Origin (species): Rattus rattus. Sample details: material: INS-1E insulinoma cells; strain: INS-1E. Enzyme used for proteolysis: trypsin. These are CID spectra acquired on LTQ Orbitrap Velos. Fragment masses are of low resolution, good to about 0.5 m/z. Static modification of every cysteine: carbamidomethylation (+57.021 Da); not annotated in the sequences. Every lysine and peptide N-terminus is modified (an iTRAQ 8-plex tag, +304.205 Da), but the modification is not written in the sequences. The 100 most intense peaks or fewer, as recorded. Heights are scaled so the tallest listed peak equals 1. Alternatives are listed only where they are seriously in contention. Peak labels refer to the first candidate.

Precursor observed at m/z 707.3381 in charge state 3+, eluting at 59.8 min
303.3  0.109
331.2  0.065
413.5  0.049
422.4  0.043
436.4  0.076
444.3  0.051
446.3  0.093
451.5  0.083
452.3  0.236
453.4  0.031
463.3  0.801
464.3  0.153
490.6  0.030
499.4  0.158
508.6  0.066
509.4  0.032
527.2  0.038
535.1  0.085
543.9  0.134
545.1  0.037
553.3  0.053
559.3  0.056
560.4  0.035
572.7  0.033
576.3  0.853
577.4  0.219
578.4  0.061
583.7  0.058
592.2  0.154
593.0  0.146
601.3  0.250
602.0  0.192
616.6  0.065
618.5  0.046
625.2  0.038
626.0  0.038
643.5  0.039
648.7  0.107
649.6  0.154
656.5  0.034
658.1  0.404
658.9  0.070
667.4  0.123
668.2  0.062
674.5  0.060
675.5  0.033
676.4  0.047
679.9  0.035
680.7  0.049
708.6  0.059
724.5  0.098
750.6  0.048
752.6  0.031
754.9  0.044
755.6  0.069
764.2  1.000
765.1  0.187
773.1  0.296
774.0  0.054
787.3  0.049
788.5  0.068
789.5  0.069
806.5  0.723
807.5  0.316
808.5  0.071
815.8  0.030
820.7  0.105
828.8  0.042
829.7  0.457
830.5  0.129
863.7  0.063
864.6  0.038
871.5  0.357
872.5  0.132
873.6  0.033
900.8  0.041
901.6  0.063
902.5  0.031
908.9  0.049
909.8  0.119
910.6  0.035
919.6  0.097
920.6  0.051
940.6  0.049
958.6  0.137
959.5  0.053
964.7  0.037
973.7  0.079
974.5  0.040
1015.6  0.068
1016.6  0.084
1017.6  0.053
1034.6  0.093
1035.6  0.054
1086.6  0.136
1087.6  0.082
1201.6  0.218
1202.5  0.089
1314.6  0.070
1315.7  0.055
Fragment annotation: 303.3 y2, 463.3 y3, 576.3 y4, 806.5 y6, 919.6 y7, 1034.6 y8, 452.3 b1, 667.4 b3, 724.5 b4, 871.5 b5, 958.6 b6, 1015.6 b7, 1086.6 b8, 543.9 b8++, 1201.6 b9, 601.3 b9++, 1314.6 b10, 658.1 b10++, 773.1 b12++, 829.7 b13++, 909.8 b14++, 446.3 y3-NH3, 559.3 y4-NH3, 788.5 y6-H2O, 535.1 b8-H2O++, 764.2 b12-H2O++, 820.7 b13-H2O++, 453.4 b1 13C, 464.3 y3 13C, 577.4 y4 13C, 668.2 b3 13C, 807.5 y6 13C, 872.5 b5 13C, 920.6 y7 13C, 959.5 b6 13C, 1035.6 y8 13C, 1087.6 b8 13C, 1202.5 b9 13C, 1315.7 b10 13C
Peptide: M[Oxidation]TNGFSGADLTEICQR
Confidence: confident, 99%
Mods: oxidation on M1
Chemical formula: C80[13C]7H142N25[15N]O31S2
Monoisotopic mass: 2118.9981 Da
Precursor error: -2.6 ppm
Explained intensity: 69%
Bonds covered: 12 of 15
Measured neutral mass: 2118.992 Da
Stretches of unproven order: T2-N3, T11-E12, Q15-R16